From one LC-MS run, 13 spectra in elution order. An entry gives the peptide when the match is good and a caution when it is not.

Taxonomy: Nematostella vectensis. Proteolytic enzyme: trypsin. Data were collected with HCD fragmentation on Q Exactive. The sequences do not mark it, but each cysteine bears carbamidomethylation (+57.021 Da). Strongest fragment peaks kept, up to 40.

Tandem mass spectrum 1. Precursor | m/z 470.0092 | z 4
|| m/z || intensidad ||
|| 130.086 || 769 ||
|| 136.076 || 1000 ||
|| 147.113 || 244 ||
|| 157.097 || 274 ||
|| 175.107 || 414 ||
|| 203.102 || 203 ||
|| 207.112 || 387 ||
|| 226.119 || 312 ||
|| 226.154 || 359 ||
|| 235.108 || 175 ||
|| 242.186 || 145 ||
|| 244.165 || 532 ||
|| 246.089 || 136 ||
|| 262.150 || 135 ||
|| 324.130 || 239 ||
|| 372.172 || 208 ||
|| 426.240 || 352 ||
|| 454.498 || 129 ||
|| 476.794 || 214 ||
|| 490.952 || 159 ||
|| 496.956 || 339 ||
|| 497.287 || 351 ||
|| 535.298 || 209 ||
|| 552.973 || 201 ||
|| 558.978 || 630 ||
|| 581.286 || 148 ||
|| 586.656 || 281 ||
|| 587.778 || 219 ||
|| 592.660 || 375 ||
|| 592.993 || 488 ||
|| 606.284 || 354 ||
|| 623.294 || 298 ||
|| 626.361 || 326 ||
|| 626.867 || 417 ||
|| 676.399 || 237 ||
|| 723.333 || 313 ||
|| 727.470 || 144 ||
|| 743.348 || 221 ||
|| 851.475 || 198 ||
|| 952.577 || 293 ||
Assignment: AGELKPVSTAAPQPKPER selected as M+1 (toss-up)
Fragment annotation: 426.240 (y(7) 2+), 497.287 (y(9) 2+), 626.361 (y(5)), 851.475 (y(7))

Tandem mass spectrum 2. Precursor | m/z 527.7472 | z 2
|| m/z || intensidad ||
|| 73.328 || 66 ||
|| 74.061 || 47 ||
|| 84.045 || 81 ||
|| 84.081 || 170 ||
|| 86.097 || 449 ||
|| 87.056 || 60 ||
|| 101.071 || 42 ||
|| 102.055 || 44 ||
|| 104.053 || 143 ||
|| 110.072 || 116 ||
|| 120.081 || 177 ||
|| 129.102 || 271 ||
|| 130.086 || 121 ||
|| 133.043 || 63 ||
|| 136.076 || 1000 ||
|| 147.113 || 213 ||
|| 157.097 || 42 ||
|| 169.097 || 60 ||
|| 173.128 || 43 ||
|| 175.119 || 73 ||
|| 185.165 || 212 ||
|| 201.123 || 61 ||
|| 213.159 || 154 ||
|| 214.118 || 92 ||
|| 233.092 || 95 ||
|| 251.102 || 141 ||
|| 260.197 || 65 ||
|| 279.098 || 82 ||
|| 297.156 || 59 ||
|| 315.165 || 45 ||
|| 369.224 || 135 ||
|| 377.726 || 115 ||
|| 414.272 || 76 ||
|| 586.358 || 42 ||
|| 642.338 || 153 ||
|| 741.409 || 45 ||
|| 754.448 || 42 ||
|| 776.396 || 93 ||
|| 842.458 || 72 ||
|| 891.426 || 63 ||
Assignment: YDNECLLK (very likely)
Chemical formula: C45H71N11O16S | Calculated monoisotopic mass: 1053.4801 Da | Intensity explained: 57% | Cleavages seen: 4 of 7 | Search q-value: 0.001 | Residues whose order the peaks leave open: N3-L6
Fragment annotation: 136.076 (imm. Y), 86.097 (imm. L/I), 129.102 (y(1)-H2O), 147.113 (y(1)), 84.081 (imm. K-NH3), 251.102 (a(2)), 130.086 (y(1)-NH3), 776.396 (y(6)), 279.098 (b(2)), 84.045 (imm. E-H2O), 260.197 (y(2)), 133.043 (imm. C(cam)), 891.426 (y(7)), 87.056 (imm. N), 102.055 (imm. E)

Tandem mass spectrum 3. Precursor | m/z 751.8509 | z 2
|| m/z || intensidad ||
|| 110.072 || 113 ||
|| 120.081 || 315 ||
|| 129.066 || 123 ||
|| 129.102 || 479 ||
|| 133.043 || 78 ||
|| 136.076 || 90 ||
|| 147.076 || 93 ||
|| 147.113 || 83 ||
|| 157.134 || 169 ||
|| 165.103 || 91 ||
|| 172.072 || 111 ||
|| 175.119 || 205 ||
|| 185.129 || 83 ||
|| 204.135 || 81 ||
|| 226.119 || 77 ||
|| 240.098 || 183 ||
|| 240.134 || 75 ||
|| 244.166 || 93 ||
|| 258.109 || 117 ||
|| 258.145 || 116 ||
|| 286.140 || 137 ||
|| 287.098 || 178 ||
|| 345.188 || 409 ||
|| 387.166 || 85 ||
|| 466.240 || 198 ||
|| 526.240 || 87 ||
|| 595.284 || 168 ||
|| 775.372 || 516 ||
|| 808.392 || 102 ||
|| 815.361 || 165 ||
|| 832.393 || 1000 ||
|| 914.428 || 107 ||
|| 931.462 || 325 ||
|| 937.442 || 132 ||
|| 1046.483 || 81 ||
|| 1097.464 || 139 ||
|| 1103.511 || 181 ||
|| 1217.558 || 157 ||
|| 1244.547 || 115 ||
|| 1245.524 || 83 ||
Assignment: MDKNVVGFDYEGK selected as M+1 (toss-up); or MDKN[+0.9840]VVGFDYEGK (long shot)
Fragment annotation (first sequence): 129.102 (y(1)-H2O), 120.081 (imm. F), 815.361 (y(7)), 914.428 (y(8)), 136.076 (imm. Y), 147.113 (y(1)), 204.135 (y(2))

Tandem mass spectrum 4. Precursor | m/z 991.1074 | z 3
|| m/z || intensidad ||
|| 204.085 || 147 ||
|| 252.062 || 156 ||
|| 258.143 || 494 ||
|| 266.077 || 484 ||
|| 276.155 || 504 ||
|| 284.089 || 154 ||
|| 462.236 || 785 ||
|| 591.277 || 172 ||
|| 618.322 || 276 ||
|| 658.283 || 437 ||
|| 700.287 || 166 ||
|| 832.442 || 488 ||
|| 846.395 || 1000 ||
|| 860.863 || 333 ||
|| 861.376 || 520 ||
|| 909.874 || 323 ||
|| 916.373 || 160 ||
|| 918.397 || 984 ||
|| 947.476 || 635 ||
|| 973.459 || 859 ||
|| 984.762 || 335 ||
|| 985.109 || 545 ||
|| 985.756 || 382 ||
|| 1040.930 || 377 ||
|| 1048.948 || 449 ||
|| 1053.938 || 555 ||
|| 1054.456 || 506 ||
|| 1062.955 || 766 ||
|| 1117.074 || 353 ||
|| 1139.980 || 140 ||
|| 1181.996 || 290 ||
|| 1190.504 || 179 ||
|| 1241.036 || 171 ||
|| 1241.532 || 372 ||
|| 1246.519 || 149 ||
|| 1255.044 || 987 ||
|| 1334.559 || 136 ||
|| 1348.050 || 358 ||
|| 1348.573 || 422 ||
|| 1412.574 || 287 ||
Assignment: NSNRADEESFVAERDDTSTPGTEWEK selected as M+1 (very likely)
Chemical formula: C122H184N36O51 | Calculated monoisotopic mass: 2969.2911 Da | Intensity explained: 69% | Cleavages seen: 11 of 25 | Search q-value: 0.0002 | Residues whose order the peaks leave open: N1-D6, S9-V11, A12-D15, T17-T19, P20-G21
Fragment annotation: 846.395 (y(7)), 1255.044 (b(23) 2+), 918.397 (b(16) 2+), 462.236 (y(3)), 1062.955 (b(19) 2+), 1053.938 (b(19)-H2O 2+), 985.109 (prec-NH3 3+), 861.376 (y(15) 2+), 1054.456 (b(19)-NH3 2+), 276.155 (y(2)), 258.143 (y(2)-H2O), 658.283 (b(6)), 1348.573 (y(12)-NH3), 1241.532 (y(22)-NH3 2+), 984.762 (prec-H2O 3+), 860.863 (b(15) 2+), 909.874 (b(16)-NH3 2+), 1181.996 (b(22)-NH3 2+), 1412.574 (b(25) 2+), 1190.504 (b(22) 2+), 591.277 (y(4)), 1241.036 (y(22)-H2O 2+), 700.287 (internal PGTEWE), 916.373 (b(8)), 1246.519 (b(23)-NH3 2+), 1139.980 (b(21) 2+)

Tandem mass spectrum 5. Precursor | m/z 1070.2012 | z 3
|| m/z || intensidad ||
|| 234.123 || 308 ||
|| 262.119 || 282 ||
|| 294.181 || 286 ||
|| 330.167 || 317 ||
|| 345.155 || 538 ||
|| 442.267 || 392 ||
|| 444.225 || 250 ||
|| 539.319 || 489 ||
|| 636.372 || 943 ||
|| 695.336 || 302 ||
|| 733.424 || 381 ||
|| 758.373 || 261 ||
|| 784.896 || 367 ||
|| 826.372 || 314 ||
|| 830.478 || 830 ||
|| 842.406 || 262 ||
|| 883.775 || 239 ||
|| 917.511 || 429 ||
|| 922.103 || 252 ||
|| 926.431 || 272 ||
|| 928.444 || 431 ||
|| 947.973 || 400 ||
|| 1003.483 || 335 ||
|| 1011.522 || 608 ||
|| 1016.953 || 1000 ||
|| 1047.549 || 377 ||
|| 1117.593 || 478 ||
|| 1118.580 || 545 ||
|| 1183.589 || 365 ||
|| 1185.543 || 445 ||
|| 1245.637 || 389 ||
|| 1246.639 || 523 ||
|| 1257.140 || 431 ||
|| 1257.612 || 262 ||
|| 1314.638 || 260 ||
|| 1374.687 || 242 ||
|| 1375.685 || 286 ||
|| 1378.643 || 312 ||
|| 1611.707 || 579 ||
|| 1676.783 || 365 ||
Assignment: TVELDHFLDDKPVEHREVEGHESTLFK selected as M+2 (toss-up)
Fragment annotation: 1011.522 (y(17) 2+), 1185.543 (b(10)), 784.896 (y(13) 2+), 330.167 (b(3)), 695.336 (b(6)), 294.181 (y(2)), 842.406 (b(7)), 1257.612 (y(11)-H2O)

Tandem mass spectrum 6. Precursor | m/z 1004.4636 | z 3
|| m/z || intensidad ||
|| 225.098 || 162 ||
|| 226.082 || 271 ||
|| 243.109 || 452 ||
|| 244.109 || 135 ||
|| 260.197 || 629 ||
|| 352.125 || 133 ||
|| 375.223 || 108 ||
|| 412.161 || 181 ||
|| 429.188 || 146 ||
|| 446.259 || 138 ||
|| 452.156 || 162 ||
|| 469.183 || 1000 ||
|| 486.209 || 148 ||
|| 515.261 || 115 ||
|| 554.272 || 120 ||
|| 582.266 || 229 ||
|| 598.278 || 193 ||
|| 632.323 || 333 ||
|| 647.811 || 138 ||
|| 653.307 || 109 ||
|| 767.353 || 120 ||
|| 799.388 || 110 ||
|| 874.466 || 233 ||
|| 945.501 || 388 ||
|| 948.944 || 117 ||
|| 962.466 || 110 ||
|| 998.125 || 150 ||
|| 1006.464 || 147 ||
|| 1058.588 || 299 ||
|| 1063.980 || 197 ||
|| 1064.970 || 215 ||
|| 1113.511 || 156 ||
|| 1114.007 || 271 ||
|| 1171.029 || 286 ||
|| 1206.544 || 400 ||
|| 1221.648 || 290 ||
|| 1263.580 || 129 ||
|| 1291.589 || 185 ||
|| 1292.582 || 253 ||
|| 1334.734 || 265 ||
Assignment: QNWGIADVDDCCNGALYLANKGEADIK selected as M+1 (near certain)
Chemical formula: C127H196N36O45S2 | Calculated monoisotopic mass: 3009.3597 Da | Intensity explained: 82% | Cleavages seen: 18 of 26 | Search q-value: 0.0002 | Residues whose order the peaks leave open: Q1-N2, C11-A15, N20-K21, G22-E23, I26-K27
Fragment annotation: 469.183 (b(4)-NH3), 260.197 (y(2)), 243.109 (b(2)), 1206.544 (y(22) 2+), 945.501 (y(9)), 632.323 (y(6)), 1058.588 (y(10)), 1221.648 (y(11)), 1171.029 (y(21) 2+), 226.082 (b(2)-NH3), 1114.007 (y(20) 2+ isotope), 1334.734 (y(12)), 874.466 (y(8)), 582.266 (b(5)-NH3), 1063.980 (y(19) 2+), 1291.589 (y(24) 2+), 412.161 (b(3)-NH3), 225.098 (b(2)-H2O), 1113.511 (y(20) 2+), 998.125 (prec-H2O 3+), 486.209 (b(4)), 1006.464 (y(18) 2+), 429.188 (b(3)), 446.259 (y(4)), 244.109 (internal WG), 767.353 (b(7)-H2O), 948.944 (y(17) 2+), 653.307 (b(6)-NH3), 375.223 (y(3))

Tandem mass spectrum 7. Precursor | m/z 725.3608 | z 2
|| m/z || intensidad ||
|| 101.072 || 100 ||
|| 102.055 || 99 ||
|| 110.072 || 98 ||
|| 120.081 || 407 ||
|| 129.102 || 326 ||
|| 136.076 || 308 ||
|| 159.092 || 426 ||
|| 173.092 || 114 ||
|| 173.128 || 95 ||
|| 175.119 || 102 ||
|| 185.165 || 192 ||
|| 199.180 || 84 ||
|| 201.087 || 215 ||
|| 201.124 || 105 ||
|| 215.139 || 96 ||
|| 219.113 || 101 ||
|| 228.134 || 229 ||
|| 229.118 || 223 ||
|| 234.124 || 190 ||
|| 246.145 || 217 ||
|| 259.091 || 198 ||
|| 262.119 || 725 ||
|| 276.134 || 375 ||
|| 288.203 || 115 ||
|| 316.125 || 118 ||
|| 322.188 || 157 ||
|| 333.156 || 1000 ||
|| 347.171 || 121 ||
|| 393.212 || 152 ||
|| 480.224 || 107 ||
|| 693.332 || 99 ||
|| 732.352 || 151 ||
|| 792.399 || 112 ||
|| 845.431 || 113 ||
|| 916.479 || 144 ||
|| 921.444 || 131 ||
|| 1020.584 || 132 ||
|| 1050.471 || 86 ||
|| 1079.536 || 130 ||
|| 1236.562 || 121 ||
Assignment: LVWEEVQQDFR selected as M+1 (very likely)
Chemical formula: C66H97N17O20 | Calculated monoisotopic mass: 1447.7096 Da | Intensity explained: 26% | Cleavages seen: 6 of 10 | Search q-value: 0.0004 | Residues whose order the peaks leave open: L1-V2, W3-E4, Q7-D9
Fragment annotation: 159.092 (imm. W), 120.081 (imm. F), 185.165 (a(2)), 322.188 (y(2)), 921.444 (y(7)), 1236.562 (y(9)), 347.171 (y(5) 2+), 792.399 (y(6)), 175.119 (y(1)), 101.072 (imm. Q), 102.055 (imm. E), 693.332 (y(5))

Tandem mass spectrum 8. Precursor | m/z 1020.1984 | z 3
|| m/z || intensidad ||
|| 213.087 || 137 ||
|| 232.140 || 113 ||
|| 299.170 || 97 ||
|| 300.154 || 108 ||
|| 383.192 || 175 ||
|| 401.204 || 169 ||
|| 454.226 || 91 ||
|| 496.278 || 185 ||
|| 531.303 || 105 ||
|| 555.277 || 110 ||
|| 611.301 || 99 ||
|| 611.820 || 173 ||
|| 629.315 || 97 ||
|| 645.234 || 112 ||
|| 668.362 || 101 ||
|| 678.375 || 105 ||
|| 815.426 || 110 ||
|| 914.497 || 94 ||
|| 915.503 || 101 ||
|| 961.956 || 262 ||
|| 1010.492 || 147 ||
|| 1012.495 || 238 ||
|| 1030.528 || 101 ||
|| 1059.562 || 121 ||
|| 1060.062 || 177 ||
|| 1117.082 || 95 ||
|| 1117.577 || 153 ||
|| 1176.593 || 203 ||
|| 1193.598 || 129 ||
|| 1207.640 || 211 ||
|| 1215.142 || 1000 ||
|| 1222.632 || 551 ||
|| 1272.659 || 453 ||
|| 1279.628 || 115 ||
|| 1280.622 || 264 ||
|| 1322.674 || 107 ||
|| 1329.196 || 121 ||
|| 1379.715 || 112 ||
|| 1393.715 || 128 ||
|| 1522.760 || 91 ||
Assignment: GLETLDPVDVLDRGGGQLPLGGTELTSGYK selected as M+1 (very likely)
Chemical formula: C133H217N35O47 | Calculated monoisotopic mass: 3056.5666 Da | Intensity explained: 65% | Cleavages seen: 11 of 29 | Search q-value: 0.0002 | Residues whose order the peaks leave open: G1-E3, P7-V8, V10-L18, P19-L20, G21-E24, S27-K30
Fragment annotation: 1215.142 (y(24) 2+), 1222.632 (y(12)), 1272.659 (y(25) 2+), 1012.495 (y(10)), 496.278 (b(5)-H2O), 1060.062 (y(21) 2+ isotope), 383.192 (b(4)-H2O), 611.820 (y(12) 2+), 401.204 (b(4)), 1117.577 (y(22) 2+ isotope), 213.087 (internal DP), 1329.196 (y(26) 2+), 1059.562 (y(21) 2+), 1379.715 (y(27) 2+), 555.277 (y(5)), 300.154 (b(3)), 668.362 (y(6)), 611.301 (b(6)-H2O), 299.170 (internal GQL), 629.315 (b(6)), 1117.082 (y(22) 2+), 454.226 (y(4))

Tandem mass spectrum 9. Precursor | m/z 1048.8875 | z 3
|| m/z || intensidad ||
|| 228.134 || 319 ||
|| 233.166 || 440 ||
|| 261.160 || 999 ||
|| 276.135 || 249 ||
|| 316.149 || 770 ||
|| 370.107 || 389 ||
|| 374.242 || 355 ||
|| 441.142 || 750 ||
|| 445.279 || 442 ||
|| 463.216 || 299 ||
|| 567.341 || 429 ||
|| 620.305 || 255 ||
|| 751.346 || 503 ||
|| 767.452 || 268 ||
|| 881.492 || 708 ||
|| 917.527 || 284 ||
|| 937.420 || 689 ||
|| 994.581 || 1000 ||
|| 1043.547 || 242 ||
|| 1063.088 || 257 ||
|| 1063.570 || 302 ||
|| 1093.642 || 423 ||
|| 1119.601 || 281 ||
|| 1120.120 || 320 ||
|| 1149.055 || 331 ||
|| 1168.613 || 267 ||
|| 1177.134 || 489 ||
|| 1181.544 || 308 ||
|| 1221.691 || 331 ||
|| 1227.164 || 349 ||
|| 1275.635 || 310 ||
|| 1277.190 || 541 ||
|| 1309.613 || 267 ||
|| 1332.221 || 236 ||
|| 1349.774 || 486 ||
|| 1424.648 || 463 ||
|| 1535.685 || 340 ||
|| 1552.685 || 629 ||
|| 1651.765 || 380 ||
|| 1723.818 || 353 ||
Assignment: SDLFQTVDLYEKQNIQQVINSIHALAR selected as M+1 (very likely)
Chemical formula: C139H223N39O44 | Calculated monoisotopic mass: 3142.6411 Da | Intensity explained: 40% | Cleavages seen: 13 of 26 | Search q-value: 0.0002 | Residues whose order the peaks leave open: S1-L3, T6-V7, Y10-I15, S21-I22, H23-R27
Fragment annotation: 994.581 (y(9)), 316.149 (b(3)), 881.492 (y(8)), 1277.190 (y(22) 2+), 1177.134 (y(20) 2+), 1349.774 (y(12)), 567.341 (y(5)), 1093.642 (y(10)), 1221.691 (y(11)), 463.216 (b(4)), 1119.601 (y(19) 2+), 767.452 (y(7)), 1168.613 (y(20)-NH3 2+), 1063.088 (y(18) 2+), 1332.221 (y(23)-H2O 2+)

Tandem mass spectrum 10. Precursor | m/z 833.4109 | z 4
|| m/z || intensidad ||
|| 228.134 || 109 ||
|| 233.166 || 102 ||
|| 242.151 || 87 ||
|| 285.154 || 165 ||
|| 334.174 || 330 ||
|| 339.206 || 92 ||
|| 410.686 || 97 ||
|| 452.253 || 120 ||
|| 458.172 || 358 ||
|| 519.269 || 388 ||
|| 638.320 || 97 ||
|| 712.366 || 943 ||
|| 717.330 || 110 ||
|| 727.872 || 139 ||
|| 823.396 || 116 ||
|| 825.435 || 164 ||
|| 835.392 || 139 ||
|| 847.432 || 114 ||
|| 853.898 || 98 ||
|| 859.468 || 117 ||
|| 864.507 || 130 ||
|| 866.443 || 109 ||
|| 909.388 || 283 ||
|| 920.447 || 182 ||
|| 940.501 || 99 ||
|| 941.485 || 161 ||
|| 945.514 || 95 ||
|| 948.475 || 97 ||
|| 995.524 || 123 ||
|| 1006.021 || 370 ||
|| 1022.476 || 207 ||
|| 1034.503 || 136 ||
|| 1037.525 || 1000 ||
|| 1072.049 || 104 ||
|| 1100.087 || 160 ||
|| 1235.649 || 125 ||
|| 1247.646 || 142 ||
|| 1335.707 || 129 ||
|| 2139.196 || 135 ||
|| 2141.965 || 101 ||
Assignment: SVFLDGFGPLQIGGVSNPNMDFPDIPYTGFK selected as M+1 (toss-up)
Fragment annotation: 1037.525 (y(9)), 712.366 (y(6)), 519.269 (y(9) 2+), 458.172 (internal PNMD), 334.174 (b(3)), 920.447 (b(9)), 825.435 (y(7)), 452.253 (y(4)), 823.396 (b(8)), 228.134 (internal IGG), 242.151 (internal LQ)

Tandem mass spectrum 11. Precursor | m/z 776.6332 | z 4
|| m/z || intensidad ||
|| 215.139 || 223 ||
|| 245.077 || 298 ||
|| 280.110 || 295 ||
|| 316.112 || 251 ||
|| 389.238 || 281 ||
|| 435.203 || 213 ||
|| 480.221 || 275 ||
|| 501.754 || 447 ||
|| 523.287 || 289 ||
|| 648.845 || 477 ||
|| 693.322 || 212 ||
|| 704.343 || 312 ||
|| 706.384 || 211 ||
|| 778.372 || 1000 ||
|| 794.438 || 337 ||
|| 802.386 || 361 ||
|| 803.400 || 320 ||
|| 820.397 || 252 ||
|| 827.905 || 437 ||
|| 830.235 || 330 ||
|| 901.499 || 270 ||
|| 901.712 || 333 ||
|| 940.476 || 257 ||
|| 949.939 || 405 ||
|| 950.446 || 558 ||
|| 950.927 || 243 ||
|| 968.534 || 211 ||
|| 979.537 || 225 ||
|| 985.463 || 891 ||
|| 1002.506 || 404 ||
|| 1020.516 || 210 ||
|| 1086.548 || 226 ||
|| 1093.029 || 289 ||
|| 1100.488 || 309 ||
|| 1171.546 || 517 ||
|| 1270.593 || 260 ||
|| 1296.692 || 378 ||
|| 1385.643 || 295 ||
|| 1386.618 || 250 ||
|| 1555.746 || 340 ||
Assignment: QFGFPVGSVTLADEVGLDVACHVAEDLEK selected as M+1 (near certain)
Chemical formula: C137H212N34O46S | Calculated monoisotopic mass: 3101.5016 Da | Intensity explained: 63% | Cleavages seen: 15 of 28 | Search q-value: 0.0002 | Residues whose order the peaks leave open: Q1-F4, P5-S8, V9-T10, D13-E14, G16-L17, A24-D26, L27-K29
Fragment annotation: 778.372 (y(14) 2+), 985.463 (y(18) 2+), 950.446 (y(17) 2+ isotope), 1171.546 (y(10)), 827.905 (y(15) 2+), 949.939 (y(17) 2+), 1002.506 (b(10)-H2O), 802.386 (b(8)-H2O), 1555.746 (y(14)), 803.400 (y(7)), 704.343 (y(6)), 1100.488 (y(9)), 245.077 (internal DE), 1385.643 (y(12)), 389.238 (y(3)), 480.221 (b(4)), 1270.593 (y(11)), 940.476 (y(8)), 820.397 (b(8)), 316.112 (internal ADE), 215.139 (internal TL), 693.322 (y(12) 2+), 1020.516 (b(10))

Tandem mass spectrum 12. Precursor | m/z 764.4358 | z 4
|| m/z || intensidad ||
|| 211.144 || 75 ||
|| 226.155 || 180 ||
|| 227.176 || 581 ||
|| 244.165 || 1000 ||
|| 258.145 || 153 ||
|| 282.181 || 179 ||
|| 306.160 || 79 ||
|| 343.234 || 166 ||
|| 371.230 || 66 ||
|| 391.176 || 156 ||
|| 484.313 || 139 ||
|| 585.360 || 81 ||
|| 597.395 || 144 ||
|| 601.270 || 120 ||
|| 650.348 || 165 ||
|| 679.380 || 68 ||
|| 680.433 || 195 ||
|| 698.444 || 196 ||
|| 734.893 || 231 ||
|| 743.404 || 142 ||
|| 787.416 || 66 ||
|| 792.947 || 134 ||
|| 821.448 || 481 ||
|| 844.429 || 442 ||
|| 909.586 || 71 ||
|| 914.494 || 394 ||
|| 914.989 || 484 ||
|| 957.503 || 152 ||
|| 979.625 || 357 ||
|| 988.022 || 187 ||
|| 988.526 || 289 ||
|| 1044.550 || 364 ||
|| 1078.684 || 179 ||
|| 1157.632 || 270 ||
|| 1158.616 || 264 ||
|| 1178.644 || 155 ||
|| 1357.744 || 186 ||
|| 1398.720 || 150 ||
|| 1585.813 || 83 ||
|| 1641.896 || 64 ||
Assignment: ILITGVTPLAVFWGVQSLLSLGHSGYVPK selected as M+2 (near certain)
Chemical formula: C146H230N34O37 | Calculated monoisotopic mass: 3051.7161 Da | Intensity explained: 87% | Cleavages seen: 18 of 28 | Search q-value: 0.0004 | Residues whose order the peaks leave open: I3-V6, P8-A10, S17-L18, S24-Y26, P28-K29
Fragment annotation: 244.165 (y(2)), 227.176 (b(2)), 914.989 (y(17) 2+ isotope), 821.448 (y(16) 2+), 844.429 (y(8)), 914.494 (y(17) 2+), 1044.550 (y(10)), 979.625 (b(10)), 988.526 (y(18) 2+ isotope), 1157.632 (y(11)), 734.893 (y(14)-NH3 2+), 698.444 (b(7)), 680.433 (b(7)-H2O), 988.022 (y(18) 2+), 1357.744 (y(13)), 226.155 (y(2)-H2O), 1078.684 (b(11)), 282.181 (internal PLA), 343.234 (y(3)), 650.348 (y(6)), 391.176 (internal FWG), 258.145 (internal TGV), 957.503 (y(9)), 597.395 (b(6)), 743.404 (y(14) 2+), 792.947 (y(15) 2+), 211.144 (internal PL), 679.380 (y(13) 2+), 371.230 (internal ITGV), 787.416 (y(7)), 1641.896 (y(16))

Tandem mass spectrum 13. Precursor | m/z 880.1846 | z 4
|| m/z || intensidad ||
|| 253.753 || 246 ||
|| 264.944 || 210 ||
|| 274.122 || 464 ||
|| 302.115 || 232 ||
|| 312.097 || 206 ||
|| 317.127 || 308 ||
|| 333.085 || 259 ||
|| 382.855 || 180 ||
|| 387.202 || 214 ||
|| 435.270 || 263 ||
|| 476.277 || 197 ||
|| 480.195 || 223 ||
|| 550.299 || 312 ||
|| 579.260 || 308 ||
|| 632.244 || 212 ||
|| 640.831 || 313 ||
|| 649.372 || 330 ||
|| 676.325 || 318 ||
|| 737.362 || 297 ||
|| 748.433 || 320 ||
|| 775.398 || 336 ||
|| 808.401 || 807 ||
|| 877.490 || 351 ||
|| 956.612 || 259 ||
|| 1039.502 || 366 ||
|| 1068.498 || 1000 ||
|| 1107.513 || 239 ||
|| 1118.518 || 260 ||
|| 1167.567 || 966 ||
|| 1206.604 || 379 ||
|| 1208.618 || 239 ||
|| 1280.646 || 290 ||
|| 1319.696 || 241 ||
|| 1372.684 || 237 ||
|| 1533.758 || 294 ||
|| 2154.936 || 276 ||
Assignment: DLTPDHEFLVLACDGIWDVLSNQEVVDFIR selected as M+2 (very likely)
Chemical formula: C158H239N39O50S | Calculated monoisotopic mass: 3514.7079 Da | Intensity explained: 46% | Cleavages seen: 10 of 29 | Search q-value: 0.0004 | Residues whose order the peaks leave open: D1-L9, A12-V19, S21-Q23, F28-R30
Fragment annotation: 1068.498 (b(9)), 1167.567 (b(10)), 1206.604 (y(10)), 877.490 (y(7)), 649.372 (y(5)), 748.433 (y(6)), 640.831 (b(11) 2+), 550.299 (y(4)), 1280.646 (b(11)), 435.270 (y(3)), 1118.518 (y(19) 2+), 333.085 (internal CDG), 1319.696 (y(11)), 302.115 (internal WD)